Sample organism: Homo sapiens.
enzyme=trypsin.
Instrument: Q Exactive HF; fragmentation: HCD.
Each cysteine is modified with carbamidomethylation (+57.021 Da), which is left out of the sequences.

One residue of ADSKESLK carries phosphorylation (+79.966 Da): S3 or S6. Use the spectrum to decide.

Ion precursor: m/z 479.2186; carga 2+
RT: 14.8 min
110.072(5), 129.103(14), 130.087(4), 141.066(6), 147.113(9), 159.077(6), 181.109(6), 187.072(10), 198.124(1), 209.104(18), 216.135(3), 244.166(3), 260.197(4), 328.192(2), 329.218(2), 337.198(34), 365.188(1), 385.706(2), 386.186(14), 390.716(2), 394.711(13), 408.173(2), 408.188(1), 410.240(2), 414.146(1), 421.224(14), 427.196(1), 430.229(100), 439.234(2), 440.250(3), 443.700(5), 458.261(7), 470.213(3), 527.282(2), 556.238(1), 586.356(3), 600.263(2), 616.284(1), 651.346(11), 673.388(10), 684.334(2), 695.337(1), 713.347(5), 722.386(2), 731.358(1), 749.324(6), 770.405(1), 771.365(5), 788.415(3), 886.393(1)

ion(s): y3 at 427.196, y4 at 556.238 and y5 at 684.334 | fits: S6 | does not fit: S3. The site is S6, and the peptide is written ADSKES[Phospho]LK.

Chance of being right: 99%
Peak annotations:
ion	m/z
precursor-H3PO4++	430.229
y6-H3PO4++	337.198
y1-H2O	129.103
y6++	386.186
y7-H3PO4++	394.711
y6-H3PO4	673.388
b2	187.072
y1	147.113
y4-H3PO4	458.261
a2	159.077
y7++	443.700
y6	771.365
b7-H3PO4	713.347
y2	260.197
y1-NH3	130.087
y7-H3PO4	788.415
precursor-H2O++	470.213
internal-SK	216.135
y5-H3PO4	586.356
b6-H3PO4	600.263
y3-H3PO4	329.218
y5	684.334
y7	886.393
internal-SK-H2O	198.124
y3	427.196
y4	556.238